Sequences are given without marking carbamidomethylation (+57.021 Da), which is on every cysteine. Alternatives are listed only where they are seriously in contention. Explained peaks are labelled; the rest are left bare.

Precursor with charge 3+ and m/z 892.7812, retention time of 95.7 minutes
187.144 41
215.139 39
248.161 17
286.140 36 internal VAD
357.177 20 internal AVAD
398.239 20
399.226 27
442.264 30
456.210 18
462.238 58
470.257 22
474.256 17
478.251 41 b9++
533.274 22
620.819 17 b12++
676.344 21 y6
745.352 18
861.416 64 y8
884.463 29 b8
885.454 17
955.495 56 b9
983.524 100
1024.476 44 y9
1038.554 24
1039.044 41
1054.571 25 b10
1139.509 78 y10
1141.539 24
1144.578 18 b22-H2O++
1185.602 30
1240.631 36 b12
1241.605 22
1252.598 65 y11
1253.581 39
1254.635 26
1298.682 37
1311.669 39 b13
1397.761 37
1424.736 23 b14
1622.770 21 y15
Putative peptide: VRETNLGNAVADALLDYGQTGFSHK
Match confidence: high
Alternative assignments: -
Modified residues: none
Chemical formula: C116H182N34O39
Monoisotopic mass: 2675.3303 Da
Backbone bonds with an ion: 10 of 24
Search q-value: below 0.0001
Protein's organism: Streptococcus mutans
Measured neutral mass: 2675.322 Da
Stretches of unproven order: V1-N8, A11-D12, G18-Q19, T20-K25

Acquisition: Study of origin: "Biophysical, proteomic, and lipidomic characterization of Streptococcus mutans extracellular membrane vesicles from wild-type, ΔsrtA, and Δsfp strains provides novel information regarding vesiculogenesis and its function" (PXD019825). The sample originates from Streptococcus mutans serotype C. The digestion used trypsin. Mass spectrometer: Q Exactive HF.